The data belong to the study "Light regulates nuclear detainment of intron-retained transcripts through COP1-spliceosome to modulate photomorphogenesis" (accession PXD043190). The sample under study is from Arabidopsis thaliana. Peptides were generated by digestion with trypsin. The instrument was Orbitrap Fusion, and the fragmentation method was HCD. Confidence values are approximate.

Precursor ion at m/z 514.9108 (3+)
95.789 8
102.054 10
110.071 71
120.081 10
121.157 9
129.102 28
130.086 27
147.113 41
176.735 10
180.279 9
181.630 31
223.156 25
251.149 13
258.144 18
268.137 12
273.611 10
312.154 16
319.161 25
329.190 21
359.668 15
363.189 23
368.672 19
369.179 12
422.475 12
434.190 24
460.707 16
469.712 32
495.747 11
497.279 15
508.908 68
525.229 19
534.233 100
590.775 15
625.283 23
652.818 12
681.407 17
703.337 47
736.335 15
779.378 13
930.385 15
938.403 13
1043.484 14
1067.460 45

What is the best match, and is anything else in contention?
HTRPEDMAEISEK (0.99)

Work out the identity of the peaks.
102.054 E immonium; 110.071 H immonium; 129.102 y1-18; 130.086 y1-17; 147.113 y1; 258.144 y2-18; 359.668 b6-18^2+; 363.189 y3; 368.672 b6^2+; 434.190 b7^2+; 460.707 b8-18^2+; 469.712 b8^2+; 508.908 prec-18^3+; 525.229 b9-18^2+; 534.233 b9^2+; 590.775 b10^2+; 625.283 b11-18^2+; 652.818 y11^2+; 703.337 y12^2+; 736.335 b6; 938.403 b8; 1067.460 b9

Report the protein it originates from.
Outer envelope protein 61 (OEP61, B7ZWR6), residues 64 to 76; it is shared, with other genes numbering 1.

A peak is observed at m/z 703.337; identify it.
The peak at m/z 703.337 is assigned to y12^2+, which represents the last 12 residues (TRPEDMAEISEK), charge 2+.

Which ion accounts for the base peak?
m/z 534.233 is due to b9^2+, that is, the first 9 residues (HTRPEDMAE), charge 2+.

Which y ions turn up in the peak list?
y1, y3, y11 and y12.